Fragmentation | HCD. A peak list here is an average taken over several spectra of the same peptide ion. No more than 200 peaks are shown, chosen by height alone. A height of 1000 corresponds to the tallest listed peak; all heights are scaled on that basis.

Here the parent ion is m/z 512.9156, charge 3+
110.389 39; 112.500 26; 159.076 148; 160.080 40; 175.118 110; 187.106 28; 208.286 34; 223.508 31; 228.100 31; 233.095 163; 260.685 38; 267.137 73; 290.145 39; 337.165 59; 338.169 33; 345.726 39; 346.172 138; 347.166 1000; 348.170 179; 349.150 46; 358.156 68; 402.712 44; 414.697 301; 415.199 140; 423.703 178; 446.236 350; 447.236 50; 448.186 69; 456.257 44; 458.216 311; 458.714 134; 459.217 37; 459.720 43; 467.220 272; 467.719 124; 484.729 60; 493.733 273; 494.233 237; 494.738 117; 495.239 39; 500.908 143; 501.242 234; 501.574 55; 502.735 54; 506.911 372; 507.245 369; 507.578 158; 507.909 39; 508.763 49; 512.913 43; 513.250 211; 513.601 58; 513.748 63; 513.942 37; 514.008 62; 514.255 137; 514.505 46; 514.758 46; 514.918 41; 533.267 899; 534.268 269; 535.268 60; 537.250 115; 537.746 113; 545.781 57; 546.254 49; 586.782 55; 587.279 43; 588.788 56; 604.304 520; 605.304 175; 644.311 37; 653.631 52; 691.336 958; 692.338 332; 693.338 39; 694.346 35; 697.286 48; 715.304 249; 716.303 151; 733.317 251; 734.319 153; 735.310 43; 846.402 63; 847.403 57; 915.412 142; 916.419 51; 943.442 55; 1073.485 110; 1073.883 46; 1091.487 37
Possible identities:
  MTQSPSTLSASVGDR (confidence 0.99)
PTMs: none
Calculated mass: 1535.7250 Da
Explained intensity: 62%
Residues whose order the peaks leave open: M1-T2, Q3-S4, P5-T7
Matched peaks:
| m/z | ion |
|---|---|
| 175.118 | y1 |
| 290.145 | y2 |
| 347.166 | y3 |
| 446.236 | y4 |
| 533.267 | y5 |
| 267.137 | y5²⁺ |
| 604.304 | y6 |
| 691.336 | y7 |
| 346.172 | y7²⁺ |
| 402.712 | y8²⁺ |
| 233.095 | b2 |
| 448.186 | b4 |
| 733.317 | b7 |
| 846.402 | b8 |
| 337.165 | y7-H2O²⁺ |
| 644.311 | y13-NH3²⁺ |
| 715.304 | b7-H2O |
| 1073.485 | b11-H2O |
| 506.911 | precursor-H2O³⁺ |
| 512.913 | precursor³⁺ |
| 159.076 | internal-SA |
| 187.106 | internal-SV |
| 160.080 | internal-SA isotope |
| 348.170 | y3 isotope |
| 447.236 | y4 isotope |
| 507.245 | precursor-H2O³⁺ isotope |
| 507.578 | precursor-H2O³⁺ 2nd isotope |
| 507.909 | precursor-H2O³⁺ 3rd isotope |
| 534.268 | y5 isotope |
| 535.268 | y5 2nd isotope |
| 605.304 | y6 isotope |
| 692.338 | y7 isotope |
| 693.338 | y7 2nd isotope |
| 694.346 | y7 3rd isotope |
| 716.303 | b7-H2O isotope |
| 734.319 | b7 isotope |
| 735.310 | b7 2nd isotope |
| 847.403 | b8 isotope |